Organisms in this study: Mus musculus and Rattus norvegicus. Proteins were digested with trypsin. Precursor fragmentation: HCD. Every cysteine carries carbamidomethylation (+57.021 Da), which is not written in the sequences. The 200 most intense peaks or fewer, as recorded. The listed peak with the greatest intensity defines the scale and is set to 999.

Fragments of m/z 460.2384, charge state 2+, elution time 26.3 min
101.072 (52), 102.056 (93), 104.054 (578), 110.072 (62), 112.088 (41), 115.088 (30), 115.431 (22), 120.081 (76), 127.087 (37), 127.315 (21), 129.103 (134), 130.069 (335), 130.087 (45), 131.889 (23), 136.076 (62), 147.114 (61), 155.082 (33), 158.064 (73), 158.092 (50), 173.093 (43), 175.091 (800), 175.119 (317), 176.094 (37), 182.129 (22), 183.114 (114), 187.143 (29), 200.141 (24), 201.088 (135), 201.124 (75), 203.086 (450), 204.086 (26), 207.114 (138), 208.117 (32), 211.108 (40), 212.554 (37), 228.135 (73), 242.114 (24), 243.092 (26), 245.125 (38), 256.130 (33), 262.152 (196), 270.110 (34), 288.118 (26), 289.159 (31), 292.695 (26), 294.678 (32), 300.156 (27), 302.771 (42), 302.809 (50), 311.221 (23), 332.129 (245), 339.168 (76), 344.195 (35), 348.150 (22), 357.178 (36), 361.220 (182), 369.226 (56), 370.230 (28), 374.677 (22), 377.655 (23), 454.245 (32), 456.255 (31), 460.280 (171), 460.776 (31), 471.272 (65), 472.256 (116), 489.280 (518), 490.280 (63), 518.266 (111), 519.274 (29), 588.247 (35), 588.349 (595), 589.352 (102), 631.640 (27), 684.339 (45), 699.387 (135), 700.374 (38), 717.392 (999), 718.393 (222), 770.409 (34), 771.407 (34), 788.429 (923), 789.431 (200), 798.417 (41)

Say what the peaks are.
175.12 (y1 +R), 262.15 (y2 +S), 361.22 (y3 +V), 489.28 (y4 +Q), 588.35 (y5 +V), 294.68 (y5++), 717.39 (y6 +E), 788.43 (y7 +A), 203.09 (b2 +MA), 332.13 (b3 +E), 158.09 (y1-NH3), 245.13 (y2-NH3), 344.20 (y3-NH3), 471.27 (y4-H2O), 472.26 (y4-NH3), 699.39 (y6-H2O), 771.41 (y7-NH3), 175.09 (a2), 173.09 (internal-AE-CO), 200.14 (internal-VQ-CO), 201.09 (internal-AE), 228.14 (internal-VQ), 300.16 (internal-AEV), 339.17 (internal-EVQ-H2O), 357.18 (internal-EVQ), 101.07 (imm. Q), 102.06 (imm. E), 104.05 (imm. M), 112.09 (imm. R-NH3), 176.09 (a2 isotope), 490.28 (y4 isotope), 589.35 (y5 isotope), 718.39 (y6 isotope), 789.43 (y7 isotope)

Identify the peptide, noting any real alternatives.
MAEVQVSR
How sure: 99%

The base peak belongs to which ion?
m/z 717.392 represents y6, namely the last 6 residues (EVQVSR), charge 1+.